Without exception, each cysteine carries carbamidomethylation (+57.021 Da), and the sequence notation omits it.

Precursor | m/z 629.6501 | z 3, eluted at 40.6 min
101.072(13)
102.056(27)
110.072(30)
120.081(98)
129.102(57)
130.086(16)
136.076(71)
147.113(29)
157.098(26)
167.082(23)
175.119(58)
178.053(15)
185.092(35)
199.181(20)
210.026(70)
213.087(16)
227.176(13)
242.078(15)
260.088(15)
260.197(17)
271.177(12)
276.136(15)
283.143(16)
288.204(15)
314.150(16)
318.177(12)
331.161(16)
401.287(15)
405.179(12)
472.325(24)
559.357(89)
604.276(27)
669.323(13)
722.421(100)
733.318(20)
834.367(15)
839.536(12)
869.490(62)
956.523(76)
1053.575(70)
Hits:
- M(+15.99)KEAGAETPSFYSALLR: confident, 99%
Calculated monoisotopic mass: 1885.9244 Da
Organism: Homo sapiens
Explained peaks:
y6: 722.421
imm. F: 120.081
y5: 559.357
y8: 956.523
imm. Y: 136.076
y9: 1053.575
y7: 869.490
y1: 175.119
internal PS: 185.092
imm. E: 102.056
b6: 604.276
internal PS-CO: 157.098
y4: 472.325
internal PS-H2O: 167.082
b7: 733.318
internal LL-CO: 199.181
b8: 834.367
y2: 288.204
y3: 401.287
b2: 276.136
b7-CH4SO: 669.323
internal LL: 227.176
b3: 405.179
y2-NH3: 271.177

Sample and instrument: This one is from Homo sapiens. The protease used was trypsin. Spectra were acquired by HCD fragmentation.